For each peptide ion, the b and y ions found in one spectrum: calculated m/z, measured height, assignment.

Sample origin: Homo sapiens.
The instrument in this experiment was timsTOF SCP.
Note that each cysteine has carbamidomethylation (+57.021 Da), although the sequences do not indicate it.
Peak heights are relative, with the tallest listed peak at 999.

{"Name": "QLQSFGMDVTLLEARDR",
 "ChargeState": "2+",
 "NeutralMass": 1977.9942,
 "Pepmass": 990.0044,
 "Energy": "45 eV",
 "msms": {"370.208": [842, "b3+"], "457.241": [385, "b4+"], "517.284": [271, "y4+"], "646.327": [671, "y5+"], "661.330": [970, "b6+"], "792.371": [999, "b7+"], "907.398": [271, "b8+"]}}

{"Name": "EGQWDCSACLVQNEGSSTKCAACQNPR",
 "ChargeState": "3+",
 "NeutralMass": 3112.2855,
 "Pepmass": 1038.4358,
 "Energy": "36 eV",
 "msms": {"272.172": [574, "y2+"], "315.130": [562, "b3+"], "386.215": [861, "y3+"], "514.273": [930, "y4+"], "552.755": [804, "y9++"], "603.279": [643, "y10++"], "616.236": [253, "b5+"], "646.795": [666, "y11++"], "718.822": [999, "y13++"], "745.341": [712, "y6+"], "776.267": [769, "b6+"], "783.343": [758, "y14++"], "816.378": [586, "y7+"], "840.365": [505, "y15++"], "904.394": [723, "y16++"], "953.928": [264, "y17++"], "1090.486": [471, "y19++"]}}

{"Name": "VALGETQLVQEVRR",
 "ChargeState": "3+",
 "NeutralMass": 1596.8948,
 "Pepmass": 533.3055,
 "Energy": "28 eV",
 "msms": {"341.218": [331, "b4+"], "344.198": [486, "y5++"], "430.288": [162, "y3+"], "450.275": [452, "y7++"], "470.261": [277, "b5+"], "514.304": [351, "y8++"], "564.828": [749, "y9++"], "571.309": [486, "b6+"], "629.349": [378, "y10++"], "657.860": [979, "y11++"], "687.390": [169, "y5+"], "714.402": [999, "y12++"], "749.920": [452, "y13++"], "786.458": [371, "y6+"]}}

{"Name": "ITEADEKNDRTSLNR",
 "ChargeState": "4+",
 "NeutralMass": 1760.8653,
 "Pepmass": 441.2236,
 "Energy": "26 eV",
 "msms": {"402.246": [369, "y3+"], "431.230": [562, "y7++"], "451.217": [428, "b8++"], "488.252": [369, "y8++"], "489.278": [353, "y4+"], "552.299": [512, "y9++"], "590.326": [655, "y5+"], "616.821": [646, "y10++"], "674.334": [613, "y11++"], "709.853": [999, "y12++"], "746.427": [546, "y6+"], "774.374": [378, "y13++"]}}

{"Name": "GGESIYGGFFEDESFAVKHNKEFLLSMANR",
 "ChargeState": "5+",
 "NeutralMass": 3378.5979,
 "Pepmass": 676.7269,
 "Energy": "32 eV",
 "msms": {"244.093": [712, "b3+"], "289.162": [670, "y2+"], "331.125": [468, "b4+"], "346.181": [500, "y6++"], "360.199": [999, "y3+"], "444.209": [510, "b5+"], "491.239": [712, "y4+"], "578.271": [510, "y5+"], "661.848": [584, "y11++"], "691.356": [627, "y6+"], "721.315": [266, "b8+"], "730.377": [425, "y12++"], "794.425": [500, "y13++"], "843.959": [765, "y14++"], "1080.551": [276, "y9+"]}}

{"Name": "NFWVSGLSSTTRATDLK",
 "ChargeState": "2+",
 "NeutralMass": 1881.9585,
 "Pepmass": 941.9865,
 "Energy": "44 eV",
 "msms": {"260.197": [918, "y2+"], "375.224": [729, "y3+"], "448.198": [945, "b3+"], "476.271": [243, "y4+"], "547.266": [175, "b4+"], "547.309": [999, "y5+"], "634.298": [635, "b5+"], "804.404": [310, "b7+"], "905.505": [648, "y8+"], "992.537": [729, "y9+"], "1079.569": [338, "y10+"], "1336.707": [526, "y13+"], "1435.775": [324, "y14+"]}}

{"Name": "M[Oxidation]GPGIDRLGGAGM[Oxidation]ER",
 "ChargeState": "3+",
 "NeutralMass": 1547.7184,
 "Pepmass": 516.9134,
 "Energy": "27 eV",
 "msms": {"302.117": [113, "b3+"], "304.162": [48, "y2+"], "347.153": [580, "y7++"], "372.179": [301, "b7++"], "428.721": [408, "b8++"], "472.222": [161, "b5+"], "481.745": [483, "y9++"], "508.218": [295, "y4+"], "521.261": [269, "b11++"], "539.259": [892, "y10++"], "549.772": [210, "b12++"], "579.255": [124, "y5+"], "595.801": [451, "y11++"], "624.312": [999, "y12++"], "636.277": [226, "y6+"], "672.838": [935, "y13++"], "693.298": [247, "y7+"], "701.349": [935, "y14++"], "743.350": [279, "b7+"], "806.383": [483, "y8+"]}}

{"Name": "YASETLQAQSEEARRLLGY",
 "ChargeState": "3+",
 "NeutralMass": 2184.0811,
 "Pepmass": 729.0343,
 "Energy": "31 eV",
 "msms": {"235.108": [330, "b2+"], "322.140": [140, "b3+"], "451.182": [169, "b4+"], "489.280": [202, "y8++"], "552.230": [231, "b5+"], "696.865": [392, "y12++"], "760.894": [999, "y13++"], "777.473": [83, "y6+"], "817.436": [132, "y14++"], "864.410": [99, "b8+"], "867.960": [173, "y15++"], "932.482": [277, "y16++"], "975.998": [314, "y17++"], "1002.511": [153, "b18++"]}}

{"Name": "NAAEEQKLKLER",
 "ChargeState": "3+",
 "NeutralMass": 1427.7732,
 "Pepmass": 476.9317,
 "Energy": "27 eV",
 "msms": {"257.124": [309, "b3+"], "273.174": [335, "y4++"], "304.162": [751, "y2+"], "393.763": [411, "y6++"], "417.246": [533, "y3+"], "457.793": [614, "y7++"], "515.210": [177, "b5+"], "522.314": [390, "y8++"], "545.341": [720, "y4+"], "586.835": [862, "y9++"], "622.354": [999, "y10++"], "627.838": [385, "b11++"], "657.872": [629, "y11++"], "658.425": [360, "y5+"], "786.520": [228, "y6+"], "914.578": [264, "y7+"]}}

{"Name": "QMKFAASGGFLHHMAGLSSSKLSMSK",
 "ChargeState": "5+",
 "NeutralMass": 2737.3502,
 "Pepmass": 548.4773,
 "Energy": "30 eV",
 "msms": {"234.145": [590, "y2+"], "365.185": [503, "y3+"], "388.201": [582, "b3+"], "390.718": [669, "y7++"], "434.234": [543, "y8++"], "452.217": [881, "y4+"], "477.750": [543, "y9++"], "513.247": [205, "b10++"], "534.292": [488, "y10++"], "535.270": [362, "b4+"], "565.301": [440, "y5+"], "598.321": [574, "y12++"], "606.307": [150, "b5+"], "638.319": [362, "b12++"], "663.841": [456, "y13++"], "677.344": [362, "b6+"], "693.396": [189, "y6+"], "706.848": [999, "b13++"], "772.368": [496, "b14++"], "780.428": [653, "y7+"], "800.900": [732, "y15++"], "857.442": [268, "y16++"], "867.460": [417, "y8+"], "936.456": [150, "b18++"], "954.492": [354, "y9+"], "987.998": [440, "y19++"], "1124.598": [157, "y11+"], "1275.630": [79, "b12+"]}}

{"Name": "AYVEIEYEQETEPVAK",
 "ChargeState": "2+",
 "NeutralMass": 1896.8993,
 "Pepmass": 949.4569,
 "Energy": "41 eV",
 "msms": {"235.108": [837, "b2+"], "334.176": [797, "b3+"], "414.271": [851, "y4+"], "463.219": [999, "b4+"], "543.314": [959, "y5+"], "576.303": [688, "b5+"], "644.361": [486, "y6+"], "705.345": [864, "b6+"], "773.404": [661, "y7+"], "868.409": [351, "b7+"], "901.463": [688, "y8+"], "997.451": [324, "b8+"], "1030.505": [648, "y9+"], "1193.568": [297, "y10+"], "1322.611": [364, "y11+"]}}

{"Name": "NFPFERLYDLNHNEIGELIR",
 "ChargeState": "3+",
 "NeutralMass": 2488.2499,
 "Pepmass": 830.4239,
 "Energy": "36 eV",
 "msms": {"262.119": [392, "b2+"], "401.287": [627, "y3+"], "530.330": [411, "y4+"], "540.793": [852, "y9++"], "587.351": [470, "y5+"], "597.815": [999, "y10++"], "654.357": [872, "y11++"], "700.435": [568, "y6+"], "773.875": [783, "b12++"], "791.383": [421, "b6+"], "793.402": [940, "y13++"], "829.478": [401, "y7+"], "830.897": [725, "b13++"], "895.418": [539, "b14++"], "904.468": [421, "b7+"], "927.995": [823, "y15++"], "943.521": [754, "y8+"], "951.960": [607, "b15++"], "1044.992": [470, "b17++"], "1101.534": [490, "b18++"], "1114.577": [343, "y18++"]}}

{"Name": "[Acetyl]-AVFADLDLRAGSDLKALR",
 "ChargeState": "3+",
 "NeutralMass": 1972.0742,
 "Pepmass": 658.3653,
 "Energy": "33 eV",
 "msms": {"359.240": [349, "y3+"], "360.192": [292, "b3+"], "465.772": [495, "y9++"], "543.823": [577, "y10++"], "546.256": [317, "b5+"], "600.365": [455, "y11++"], "600.419": [317, "y5+"], "657.878": [447, "y12++"], "659.340": [81, "b6+"], "687.338": [235, "b13++"], "714.420": [487, "y13++"], "771.934": [569, "y14++"], "807.452": [999, "y15++"], "880.986": [520, "y16++"], "930.521": [235, "y17++"]}}

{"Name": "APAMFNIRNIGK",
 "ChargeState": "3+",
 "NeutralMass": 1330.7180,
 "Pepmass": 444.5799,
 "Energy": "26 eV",
 "msms": {"204.134": [833, "y2+"], "294.185": [264, "y5++"], "371.175": [860, "b4+"], "431.261": [597, "y4+"], "481.283": [999, "y8++"], "546.803": [694, "y9++"], "582.321": [777, "y10++"], "587.362": [583, "y5+"], "630.848": [971, "y11++"], "632.286": [333, "b6+"], "700.446": [555, "y6+"], "814.489": [652, "y7+"], "961.558": [624, "y8+"], "1092.598": [333, "y9+"]}}